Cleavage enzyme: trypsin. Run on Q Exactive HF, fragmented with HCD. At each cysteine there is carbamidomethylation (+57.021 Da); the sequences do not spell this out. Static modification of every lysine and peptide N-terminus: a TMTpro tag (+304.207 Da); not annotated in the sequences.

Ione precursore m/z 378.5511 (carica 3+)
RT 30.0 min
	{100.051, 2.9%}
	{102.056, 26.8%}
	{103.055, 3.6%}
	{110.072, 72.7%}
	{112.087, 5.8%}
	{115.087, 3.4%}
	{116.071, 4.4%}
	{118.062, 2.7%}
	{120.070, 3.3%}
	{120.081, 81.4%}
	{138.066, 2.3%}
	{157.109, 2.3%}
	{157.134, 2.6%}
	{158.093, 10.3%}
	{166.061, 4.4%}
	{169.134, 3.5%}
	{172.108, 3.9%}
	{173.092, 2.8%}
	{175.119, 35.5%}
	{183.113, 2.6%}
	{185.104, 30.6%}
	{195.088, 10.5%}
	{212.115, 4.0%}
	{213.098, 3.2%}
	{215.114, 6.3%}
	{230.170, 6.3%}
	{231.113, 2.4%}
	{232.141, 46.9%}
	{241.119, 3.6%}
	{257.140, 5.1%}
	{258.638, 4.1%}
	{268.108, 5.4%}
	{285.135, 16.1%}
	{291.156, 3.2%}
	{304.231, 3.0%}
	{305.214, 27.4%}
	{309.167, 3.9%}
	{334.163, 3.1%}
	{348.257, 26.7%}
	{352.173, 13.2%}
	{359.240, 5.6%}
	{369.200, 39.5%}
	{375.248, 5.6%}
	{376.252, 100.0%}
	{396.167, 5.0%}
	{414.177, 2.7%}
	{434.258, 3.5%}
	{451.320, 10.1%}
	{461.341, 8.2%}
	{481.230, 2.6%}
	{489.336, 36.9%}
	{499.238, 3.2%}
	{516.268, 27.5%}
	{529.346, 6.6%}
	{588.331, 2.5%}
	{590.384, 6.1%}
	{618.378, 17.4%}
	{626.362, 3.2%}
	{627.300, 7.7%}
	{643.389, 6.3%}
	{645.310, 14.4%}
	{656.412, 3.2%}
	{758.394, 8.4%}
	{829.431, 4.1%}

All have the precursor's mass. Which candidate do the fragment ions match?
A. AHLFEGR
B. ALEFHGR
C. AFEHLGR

Selected: B, ALEFHGR. Matched b and y ions: 4 for A, 11 for B and 4 for C.

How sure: 0.99
Fragment assignments:
175.119 y1
232.141 y2
369.200 y3
185.104 y3++
516.268 y4
258.638 y4++
645.310 y5
758.394 y6
376.252 b1
489.336 b2
618.378 b3
157.109 y1-H2O
158.093 y1-NH3
215.114 y2-NH3
352.173 y3-NH3
499.238 y4-NH3
627.300 y5-H2O
348.257 a1
461.341 a2
590.384 a3
195.088 internal HG
257.140 internal FH-CO
285.135 internal FH
396.167 internal EFH-H2O
414.177 internal EFH
102.056 immonium E
110.072 immonium H
112.087 immonium R-NH3
120.081 immonium F
305.214 cleaved tag